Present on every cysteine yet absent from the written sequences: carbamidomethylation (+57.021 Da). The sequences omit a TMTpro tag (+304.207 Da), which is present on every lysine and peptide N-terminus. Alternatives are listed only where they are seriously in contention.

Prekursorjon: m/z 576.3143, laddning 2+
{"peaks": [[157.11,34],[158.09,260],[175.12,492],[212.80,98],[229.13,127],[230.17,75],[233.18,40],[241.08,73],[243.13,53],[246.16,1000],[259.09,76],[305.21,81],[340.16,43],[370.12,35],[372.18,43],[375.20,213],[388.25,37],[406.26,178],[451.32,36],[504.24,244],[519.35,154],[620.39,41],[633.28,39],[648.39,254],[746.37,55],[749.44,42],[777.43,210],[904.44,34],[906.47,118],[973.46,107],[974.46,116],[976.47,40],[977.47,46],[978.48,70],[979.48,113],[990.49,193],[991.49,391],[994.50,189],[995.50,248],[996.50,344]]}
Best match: TLEEEAR (99%)
Mods: only the fixed ones
Elemental formula: C42[13C]7H83N11[15N]2O18
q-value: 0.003
Precursor neutral mass: 1150.614 Da
Residues whose order the peaks leave open: none
Fragment ions: 175.12 y1 +R, 246.16 y2 +A, 375.20 y3 +E, 504.24 y4 +E, 633.28 y5 +E, 746.37 y6 +L, 406.26 b1 +T, 519.35 b2 +L, 648.39 b3 +E, 777.43 b4 +E, 906.47 b5 +E, 157.11 y1-H2O, 158.09 y1-NH3, 229.13 y2-NH3, 620.39 a3, 749.44 a4, 241.08 internal-EE-H2O, 243.13 internal-LE, 259.09 internal-EE, 372.18 internal-LEE, 305.21 intact tag

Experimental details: The analysed material came from Rattus norvegicus. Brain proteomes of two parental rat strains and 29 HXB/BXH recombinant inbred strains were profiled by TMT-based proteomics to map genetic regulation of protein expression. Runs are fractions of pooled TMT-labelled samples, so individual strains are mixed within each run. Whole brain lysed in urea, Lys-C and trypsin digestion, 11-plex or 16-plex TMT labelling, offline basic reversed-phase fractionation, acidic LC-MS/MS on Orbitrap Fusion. Conditions of this sample: material: whole brain. Digestion protease: trypsin. Data were collected with HCD fragmentation on Orbitrap Fusion.